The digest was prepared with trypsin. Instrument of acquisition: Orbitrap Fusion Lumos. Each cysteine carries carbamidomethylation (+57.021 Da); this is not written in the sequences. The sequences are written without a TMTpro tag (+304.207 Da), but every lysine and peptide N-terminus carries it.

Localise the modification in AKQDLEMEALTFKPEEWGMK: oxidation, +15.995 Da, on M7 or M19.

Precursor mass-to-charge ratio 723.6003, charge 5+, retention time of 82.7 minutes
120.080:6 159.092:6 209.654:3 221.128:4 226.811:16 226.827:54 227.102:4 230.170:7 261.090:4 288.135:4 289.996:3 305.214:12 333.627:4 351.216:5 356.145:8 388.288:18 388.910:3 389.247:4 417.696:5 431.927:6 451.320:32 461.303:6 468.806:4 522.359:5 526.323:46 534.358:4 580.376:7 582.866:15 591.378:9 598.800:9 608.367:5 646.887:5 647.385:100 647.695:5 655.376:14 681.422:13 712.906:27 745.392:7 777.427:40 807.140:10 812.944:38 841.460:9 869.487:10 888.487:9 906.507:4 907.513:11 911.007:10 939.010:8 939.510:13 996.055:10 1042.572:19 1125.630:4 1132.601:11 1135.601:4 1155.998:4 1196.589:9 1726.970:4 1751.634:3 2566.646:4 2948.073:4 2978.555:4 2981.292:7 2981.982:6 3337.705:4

The location is M19: AKQDLEMEALTFKPEEWGM(ox)K. The fragment evidence, b7²⁺ at 712.906, b8²⁺ at 777.427 and b9²⁺ at 812.944, agrees with M19 but not with M7.

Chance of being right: 0.99
Annotated peaks:
- imm F, 120.080
- imm W, 159.092
- internal-PE, 227.102
- internal-EM, 261.090
- tag ion, 305.214
- internal-PEE, 356.145
- y1, 451.320
- b3²⁺, 468.806
- b4²⁺, 526.323
- y2-CH4SO, 534.358
- internal-FK, 580.376
- b5²⁺, 582.866
- y3-CH4SO, 591.378
- y7²⁺, 598.800
- b6²⁺, 647.385
- y3, 655.376
- internal-TFK, 681.422
- b7²⁺, 712.906
- b8²⁺, 777.427
- b9²⁺, 812.944
- y4, 841.460
- b10²⁺, 869.487
- y9²⁺, 888.487
- b11-H2O²⁺, 911.007
- y10²⁺, 939.010
- y10²⁺+i, 939.510
- y7-CH4SO, 1132.601
- y7, 1196.589